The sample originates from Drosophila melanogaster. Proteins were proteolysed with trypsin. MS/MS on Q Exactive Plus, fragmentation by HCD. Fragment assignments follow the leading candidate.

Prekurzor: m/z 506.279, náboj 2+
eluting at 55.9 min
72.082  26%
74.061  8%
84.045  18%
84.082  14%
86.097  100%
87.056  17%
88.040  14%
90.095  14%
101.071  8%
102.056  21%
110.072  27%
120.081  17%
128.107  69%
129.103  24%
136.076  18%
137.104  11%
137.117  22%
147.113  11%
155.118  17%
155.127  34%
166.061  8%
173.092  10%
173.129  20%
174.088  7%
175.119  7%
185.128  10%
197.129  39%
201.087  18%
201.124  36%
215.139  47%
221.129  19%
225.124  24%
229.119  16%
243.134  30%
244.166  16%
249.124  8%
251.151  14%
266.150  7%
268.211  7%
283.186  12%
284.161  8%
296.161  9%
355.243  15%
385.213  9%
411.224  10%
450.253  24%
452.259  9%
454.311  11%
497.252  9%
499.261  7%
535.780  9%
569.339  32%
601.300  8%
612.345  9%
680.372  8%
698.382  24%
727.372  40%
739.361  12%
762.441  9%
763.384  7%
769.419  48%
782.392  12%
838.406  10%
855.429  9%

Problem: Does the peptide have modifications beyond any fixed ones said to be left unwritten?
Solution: Yes, a heavy SILAC label on K9.

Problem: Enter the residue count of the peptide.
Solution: It has 9 residues.

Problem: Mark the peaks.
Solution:
155.127,y(1) +K[Label:13C(6)15N(2)]
268.211,y(2) +I
355.243,y(3) +S
454.311,y(4) +V
569.339,y(5) +D
698.382,y(6) +E
769.419,y(7) +A
385.213,y(7)(2+)
243.134,b(2) +EL
137.117,y(1)-H2O
680.372,y(6)-H2O
225.124,b(2)-H2O
296.161,b(3)-H2O
102.056,a(1)
215.139,a(2)
72.082,Imm-V
84.045,Imm-E-H2O
86.097,Imm-L/I
88.040,Imm-D

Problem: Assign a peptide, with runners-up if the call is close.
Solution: ELAEDVSIK[Label:13C(6)15N(2)]
Confidence: secure
Could also be: none found